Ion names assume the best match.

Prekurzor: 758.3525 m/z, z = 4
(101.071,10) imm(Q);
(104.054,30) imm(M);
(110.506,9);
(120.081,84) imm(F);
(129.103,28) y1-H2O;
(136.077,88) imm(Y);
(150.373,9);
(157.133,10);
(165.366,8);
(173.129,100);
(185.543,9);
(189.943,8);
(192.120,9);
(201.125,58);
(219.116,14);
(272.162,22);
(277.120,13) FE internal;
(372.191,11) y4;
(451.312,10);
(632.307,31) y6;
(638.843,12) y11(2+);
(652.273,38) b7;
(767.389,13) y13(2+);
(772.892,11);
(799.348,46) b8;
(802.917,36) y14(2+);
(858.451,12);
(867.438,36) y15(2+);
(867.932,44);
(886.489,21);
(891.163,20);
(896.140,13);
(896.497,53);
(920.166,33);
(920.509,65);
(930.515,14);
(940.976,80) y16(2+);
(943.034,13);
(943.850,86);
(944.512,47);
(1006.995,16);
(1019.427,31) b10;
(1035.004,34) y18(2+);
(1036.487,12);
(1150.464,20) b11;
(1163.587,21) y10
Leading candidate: DHAGVGDFYGMFEAQEIFDRIPYAD(-18.01)GK
Estimated confidence: very low, 35%
Measured neutral mass: 3029.381 Da

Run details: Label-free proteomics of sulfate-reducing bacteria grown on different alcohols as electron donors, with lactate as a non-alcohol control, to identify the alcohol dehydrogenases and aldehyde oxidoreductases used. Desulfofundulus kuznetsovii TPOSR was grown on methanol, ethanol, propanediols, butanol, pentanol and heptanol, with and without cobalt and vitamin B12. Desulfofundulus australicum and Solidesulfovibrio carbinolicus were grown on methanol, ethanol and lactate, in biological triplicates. Sample conditions: material: cells; genotype: wild type; treatment: electron donor: methanol; dose: 20 mM; medium: sulfate basal medium with cobalt and vitamin B12; time: mid-exponential phase. Peptides were produced with trypsin as the protease. The instrument in this experiment was Orbitrap Exploris 480; ions were fragmented by HCD.